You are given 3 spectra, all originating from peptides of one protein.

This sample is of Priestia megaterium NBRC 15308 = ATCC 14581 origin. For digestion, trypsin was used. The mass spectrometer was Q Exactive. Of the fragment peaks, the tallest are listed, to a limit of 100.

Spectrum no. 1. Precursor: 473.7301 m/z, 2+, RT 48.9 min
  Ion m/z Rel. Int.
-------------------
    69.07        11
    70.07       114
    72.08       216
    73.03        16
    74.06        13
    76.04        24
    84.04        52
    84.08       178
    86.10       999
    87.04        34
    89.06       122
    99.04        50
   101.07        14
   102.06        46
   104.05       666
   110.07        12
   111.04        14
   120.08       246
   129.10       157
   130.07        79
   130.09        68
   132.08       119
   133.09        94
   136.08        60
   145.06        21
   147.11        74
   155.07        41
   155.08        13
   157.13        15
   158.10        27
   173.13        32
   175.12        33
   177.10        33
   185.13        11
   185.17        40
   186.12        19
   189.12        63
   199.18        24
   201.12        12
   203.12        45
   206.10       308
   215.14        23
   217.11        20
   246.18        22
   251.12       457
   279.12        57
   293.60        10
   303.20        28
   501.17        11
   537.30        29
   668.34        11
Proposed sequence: MFMAYGVK
Estimated confidence: very strong
Explained peaks: Imm-M 104.05; a2 251.12; Imm-F 120.08; Imm-V 72.08; Imm-K-17 84.08; y1-18 129.10; y1 147.11; y1-17 130.09; Imm-Y 136.08; b2 279.12; y5 537.30; y3 303.20; y2 246.18; y6 668.34

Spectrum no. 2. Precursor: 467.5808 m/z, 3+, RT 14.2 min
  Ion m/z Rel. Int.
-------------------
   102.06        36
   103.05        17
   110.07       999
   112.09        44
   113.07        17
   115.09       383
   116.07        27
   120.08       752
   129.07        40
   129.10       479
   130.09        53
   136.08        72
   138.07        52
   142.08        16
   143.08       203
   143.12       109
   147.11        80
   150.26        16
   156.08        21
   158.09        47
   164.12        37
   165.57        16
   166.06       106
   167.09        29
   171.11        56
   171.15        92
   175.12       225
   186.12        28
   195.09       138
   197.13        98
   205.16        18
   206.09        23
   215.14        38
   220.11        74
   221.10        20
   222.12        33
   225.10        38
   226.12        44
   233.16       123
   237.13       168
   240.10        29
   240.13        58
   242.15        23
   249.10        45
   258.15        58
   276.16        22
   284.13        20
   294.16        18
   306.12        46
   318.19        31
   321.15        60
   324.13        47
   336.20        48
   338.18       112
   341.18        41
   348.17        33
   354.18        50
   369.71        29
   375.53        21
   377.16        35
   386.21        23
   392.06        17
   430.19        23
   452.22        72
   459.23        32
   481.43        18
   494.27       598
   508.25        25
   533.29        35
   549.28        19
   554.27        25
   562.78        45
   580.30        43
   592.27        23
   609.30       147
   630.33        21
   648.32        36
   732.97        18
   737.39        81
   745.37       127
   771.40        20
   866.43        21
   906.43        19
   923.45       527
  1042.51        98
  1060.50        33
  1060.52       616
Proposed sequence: AAVVHGEKDGVYR
Estimated confidence: very strong
Explained peaks: Imm-H 110.07; y9 1060.52; y4 494.27; y8 923.45; a2 115.09; y1 175.12; b2 143.08; int. VH 237.13; y5 609.30; int. HG 195.09; y2 338.18; int. AV-28 143.12; y9-18 1042.51; y6 737.39; Imm-Y 136.08; y2-17 321.15; int. EK-18 240.13; int. EK 258.15; int. AV 171.11; int. VVH 336.20; y1-17 158.09; int. HGE 324.13; int. HGE-18 306.12; Imm-R-17 112.09; y10^2 580.30; Imm-E 102.06; int. HG-28 167.09; int. GEKD 430.19; b3 242.15; y5-17 592.27; y7 866.43; y8-17 906.43; int. VHG 294.16

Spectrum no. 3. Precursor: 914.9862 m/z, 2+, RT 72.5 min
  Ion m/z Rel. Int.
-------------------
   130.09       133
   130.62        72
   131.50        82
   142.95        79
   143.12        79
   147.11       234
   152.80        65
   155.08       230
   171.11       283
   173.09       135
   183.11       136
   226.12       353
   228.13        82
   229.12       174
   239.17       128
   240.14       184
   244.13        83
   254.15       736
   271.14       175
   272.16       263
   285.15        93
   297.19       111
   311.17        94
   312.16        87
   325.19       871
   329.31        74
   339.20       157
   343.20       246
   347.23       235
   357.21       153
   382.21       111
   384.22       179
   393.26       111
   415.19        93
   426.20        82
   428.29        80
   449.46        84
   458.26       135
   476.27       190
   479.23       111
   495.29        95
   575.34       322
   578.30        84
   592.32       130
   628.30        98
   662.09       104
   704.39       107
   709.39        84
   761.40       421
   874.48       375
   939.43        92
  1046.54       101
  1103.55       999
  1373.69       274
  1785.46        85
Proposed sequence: VATAIGNVGGDIGEVETVK
Estimated confidence: very strong
Explained peaks: y11 1103.55; b4-18 325.19; b3-18 254.15; y7 761.40; y8 874.48; int. ATA-18 226.12; y5 575.34; b2 171.11; y14 1373.69; b3 272.16; b4 343.20; y3 347.23; y1 147.11; int. AT-18 155.08; y4 476.27; int. IGNV 384.22; int. GNV 271.14; int. DI 229.12; int. ATAI 357.21; int. AT 173.09; y4-18 458.26; y1-17 130.09; y6 704.39; y10 1046.54; b6-18 495.29; int. IGN 285.15; b8-17 709.39; int. ATA 244.13; a2 143.12

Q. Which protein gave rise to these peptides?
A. ACT domain protein (BG04_4384, A0A0B6APR9).

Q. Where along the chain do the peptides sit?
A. VATAIGNVGGDIGEVETVK (23-41), MFMAYGVK (276-283), AAVVHGEKDGVYR (431-443).

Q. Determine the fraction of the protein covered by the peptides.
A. The sequence coverage is 40 of 443 residues, equal to 9%.